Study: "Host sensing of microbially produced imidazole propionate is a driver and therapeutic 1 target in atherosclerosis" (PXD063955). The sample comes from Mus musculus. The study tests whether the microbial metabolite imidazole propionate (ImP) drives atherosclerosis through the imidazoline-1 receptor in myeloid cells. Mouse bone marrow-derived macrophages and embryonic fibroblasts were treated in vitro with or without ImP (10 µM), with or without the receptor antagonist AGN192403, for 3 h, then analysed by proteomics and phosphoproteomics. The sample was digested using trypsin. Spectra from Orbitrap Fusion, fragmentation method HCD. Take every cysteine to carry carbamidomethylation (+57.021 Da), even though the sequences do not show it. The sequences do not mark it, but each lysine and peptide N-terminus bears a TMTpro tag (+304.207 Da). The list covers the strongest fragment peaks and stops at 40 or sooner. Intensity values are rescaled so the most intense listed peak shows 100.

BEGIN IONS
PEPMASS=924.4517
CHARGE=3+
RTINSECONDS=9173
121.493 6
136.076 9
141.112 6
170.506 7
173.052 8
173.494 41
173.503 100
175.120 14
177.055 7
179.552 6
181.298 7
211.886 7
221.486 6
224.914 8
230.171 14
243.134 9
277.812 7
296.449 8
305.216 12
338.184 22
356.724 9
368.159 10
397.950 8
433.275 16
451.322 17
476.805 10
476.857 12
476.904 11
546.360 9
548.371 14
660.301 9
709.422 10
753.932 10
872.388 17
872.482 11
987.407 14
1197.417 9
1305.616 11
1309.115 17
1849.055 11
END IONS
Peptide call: QIYYSDKYDDEEFEYR
How sure: almost certain, 99%
Other possibilities: n/a
PTMs: only the fixed ones
Formula: C114[13C]14H181N23[15N]4O41
Explained intensity: 27%
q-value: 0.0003
Measured neutral mass: 2770.333 Da
Order taken from the database: S5-K7, Y8-D9, E11-E14
Fragment annotation: 136.076 immonium Y, 175.120 y1, 305.216 cleaved tag, 338.184 y2, 433.275 b1, 546.360 b2, 709.422 b3, 753.932 b7²⁺, 872.388 y6, 872.482 b4, 987.407 y7